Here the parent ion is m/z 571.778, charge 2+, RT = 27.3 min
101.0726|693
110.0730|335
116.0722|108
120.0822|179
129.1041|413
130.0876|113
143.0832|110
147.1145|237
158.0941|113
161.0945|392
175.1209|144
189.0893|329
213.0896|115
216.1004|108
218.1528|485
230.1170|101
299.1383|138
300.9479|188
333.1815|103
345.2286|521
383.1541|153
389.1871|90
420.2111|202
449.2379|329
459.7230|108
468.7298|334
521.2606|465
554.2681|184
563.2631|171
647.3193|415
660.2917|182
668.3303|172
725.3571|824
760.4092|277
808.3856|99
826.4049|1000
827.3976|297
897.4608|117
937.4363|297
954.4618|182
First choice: TSQTGFTSDAK 0.99
Modifications: none | Intensity explained: 65% | Source protein: dextransucrase (KIJ07_01180, A0ABS7V231) | Organism: Leuconostoc gelidum | Residues the ladder does not order: T1-S2
Peak assignments: Imm-Q (101.0726), Imm-F (120.0822), y1-H2O (129.1041), y1-NH3 (130.0876), y1 (147.1145), a2 (161.0945), b2 (189.0893), SQ internal (216.1004), y2 (218.1528), QT internal (230.1170), b3-H2O (299.1383), y3 (333.1815), y4 (420.2111), y9-H2O^2 (468.7298), y5 (521.2606), precursor-NH3^2 (563.2631), y6 (668.3303), y7 (725.3571), y8-H2O (808.3856), y8 (826.4049), y9-NH3 (937.4363), y9 (954.4618)

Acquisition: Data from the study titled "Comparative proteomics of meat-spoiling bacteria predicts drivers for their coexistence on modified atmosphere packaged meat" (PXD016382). Five meat-spoiling bacteria (Brochothrix thermosphacta and four lactic acid bacteria of the genera Carnobacterium and Leuconostoc) were grown in a meat simulation medium under constant aeration with air, 100% N2, 30% CO2/70% O2 or 30% CO2/70% N2. The study asks how oxygen and carbon dioxide reshape each species' proteome, using label-free quantitative proteomics of exponential-phase cells from triplicate cultures. The sample: material: bacterial cells; medium: meat simulation medium; time: exponential growth phase. Enzyme used for proteolysis: trypsin. Spectra were recorded on Q Exactive HF-X using HCD fragmentation.